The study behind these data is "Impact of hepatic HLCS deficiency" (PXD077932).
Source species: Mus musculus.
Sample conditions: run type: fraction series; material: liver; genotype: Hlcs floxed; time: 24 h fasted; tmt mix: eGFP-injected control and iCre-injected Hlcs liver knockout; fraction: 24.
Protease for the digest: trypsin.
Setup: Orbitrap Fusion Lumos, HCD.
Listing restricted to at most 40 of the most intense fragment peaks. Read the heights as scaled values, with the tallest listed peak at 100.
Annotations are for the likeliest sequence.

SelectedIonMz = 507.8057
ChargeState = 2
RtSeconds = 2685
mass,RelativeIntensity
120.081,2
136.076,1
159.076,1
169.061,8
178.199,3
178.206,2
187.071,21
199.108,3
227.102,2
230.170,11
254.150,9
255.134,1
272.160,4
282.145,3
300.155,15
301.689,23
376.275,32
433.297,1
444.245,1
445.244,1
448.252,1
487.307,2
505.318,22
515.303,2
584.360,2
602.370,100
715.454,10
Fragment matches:
| m/z | ion |
|---|---|
| 159.076 | a2 |
| 169.061 | b2-H2O |
| 187.071 | b2 |
| 199.108 | internal PE-CO |
| 227.102 | internal PE |
| 230.170 | cleaved tag |
| 272.160 | a3 |
| 282.145 | b3-H2O |
| 300.155 | b3 |
| 376.275 | y1 |
| 487.307 | y2-H2O |
| 505.318 | y2 |
| 584.360 | y3-H2O |
| 602.370 | y3 |
| 715.454 | y4 |
Peptide matches:
- EGILPEK[TMT6plex] | 99%
Theoretical neutral mass: 1013.5960 Da
Precursor mass error: +0.8 ppm
Matched intensity: 83%
Bonds covered: 5 of 6
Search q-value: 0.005
Protein match: Alpha-endosulfine (Ensa, P60840)
Species: Mus musculus